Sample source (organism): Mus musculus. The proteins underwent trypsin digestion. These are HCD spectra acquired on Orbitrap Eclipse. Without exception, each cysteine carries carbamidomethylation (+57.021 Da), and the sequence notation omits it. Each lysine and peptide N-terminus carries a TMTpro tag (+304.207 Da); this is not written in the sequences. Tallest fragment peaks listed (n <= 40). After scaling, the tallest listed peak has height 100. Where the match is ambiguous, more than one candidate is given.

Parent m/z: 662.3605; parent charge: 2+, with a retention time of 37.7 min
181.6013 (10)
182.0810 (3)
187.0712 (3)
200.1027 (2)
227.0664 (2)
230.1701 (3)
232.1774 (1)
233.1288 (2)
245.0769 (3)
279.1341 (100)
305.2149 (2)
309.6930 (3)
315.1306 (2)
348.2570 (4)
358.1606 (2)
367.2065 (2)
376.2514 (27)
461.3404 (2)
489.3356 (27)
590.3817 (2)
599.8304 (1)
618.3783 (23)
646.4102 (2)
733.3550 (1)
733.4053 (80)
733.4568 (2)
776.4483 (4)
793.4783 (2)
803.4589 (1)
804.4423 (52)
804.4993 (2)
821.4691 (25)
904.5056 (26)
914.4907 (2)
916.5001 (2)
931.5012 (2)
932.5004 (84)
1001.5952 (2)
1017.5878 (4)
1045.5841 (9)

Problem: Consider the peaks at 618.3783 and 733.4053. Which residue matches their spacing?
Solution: Spacing 115.0270 -> aspartate (D), residue mass 115.0269.

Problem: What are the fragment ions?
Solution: 182.0810: y1 +Y; 279.1341: y2 +P; 376.2514: b1 +A; 489.3356: b2 +L; 618.3783: b3 +E; 733.4053: b4 +D; 804.4423: b5 +A; 932.5004: b6 +Q; 1045.5841: b7 +I; 914.4907: b6-H2O; 348.2570: a1; 461.3404: a2; 590.3817: a3; 776.4483: a5; 904.5056: a6; 1017.5878: a7; 187.0712: internal DA; 200.1027: internal AQ; 227.0664: internal ED-H2O; 245.0769: internal ED; 315.1306: internal DAQ; 358.1606: internal LED; 305.2149: whole tag

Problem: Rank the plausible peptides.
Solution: ALEDAQIPY 0.99